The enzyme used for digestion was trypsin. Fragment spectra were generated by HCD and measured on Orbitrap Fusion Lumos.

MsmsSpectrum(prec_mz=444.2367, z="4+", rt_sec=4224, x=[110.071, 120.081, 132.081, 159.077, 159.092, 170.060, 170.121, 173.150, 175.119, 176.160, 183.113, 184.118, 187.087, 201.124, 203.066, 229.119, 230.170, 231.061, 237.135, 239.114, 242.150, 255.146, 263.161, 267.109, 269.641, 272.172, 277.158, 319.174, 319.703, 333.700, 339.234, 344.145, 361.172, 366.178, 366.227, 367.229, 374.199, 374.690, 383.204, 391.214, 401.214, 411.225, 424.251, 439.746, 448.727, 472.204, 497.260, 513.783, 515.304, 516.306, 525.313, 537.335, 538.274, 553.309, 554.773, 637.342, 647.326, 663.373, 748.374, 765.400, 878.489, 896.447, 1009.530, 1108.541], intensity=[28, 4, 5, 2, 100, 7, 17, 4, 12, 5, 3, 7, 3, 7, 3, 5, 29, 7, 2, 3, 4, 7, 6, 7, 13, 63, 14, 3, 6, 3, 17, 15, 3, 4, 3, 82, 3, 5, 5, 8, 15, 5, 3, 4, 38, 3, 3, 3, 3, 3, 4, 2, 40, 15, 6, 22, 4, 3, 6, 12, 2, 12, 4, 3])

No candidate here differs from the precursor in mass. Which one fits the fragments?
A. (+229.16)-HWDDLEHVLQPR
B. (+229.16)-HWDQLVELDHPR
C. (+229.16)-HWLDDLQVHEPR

The answer is C. The b and y ion matches total 10 for A, 8 for B and 23 for C.

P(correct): 99%
Peak labels: [(175.119, "y1"), (272.172, "y2"), (401.214, "y3"), (538.274, "y4"), (269.641, "y4^2+"), (637.342, "y5"), (319.174, "y5^2+"), (765.400, "y6"), (383.204, "y6^2+"), (878.489, "y7"), (439.746, "y7^2+"), (497.260, "y8^2+"), (1108.541, "y9"), (554.773, "y9^2+"), (367.229, "b1"), (184.118, "b1^2+"), (553.309, "b2"), (277.158, "b2^2+"), (333.700, "b3^2+"), (391.214, "b4^2+"), (896.447, "b5"), (448.727, "b5^2+"), (1009.530, "b6"), (255.146, "y2-NH3"), (748.374, "y6-NH3"), (374.199, "y6-H2O^2+"), (374.690, "y6-NH3^2+"), (339.234, "a1"), (525.313, "a2"), (201.124, "LD-CO internal"), (203.066, "DD-CO internal"), (229.119, "LD internal"), (231.061, "DD internal"), (237.135, "VH internal"), (239.114, "HE-CO internal"), (242.150, "LQ internal"), (267.109, "HE internal"), (344.145, "LDD internal"), (366.178, "VHE internal"), (472.204, "DDLQ internal"), (110.071, "Imm-H"), (159.092, "Imm-W"), (230.170, "intact tag")]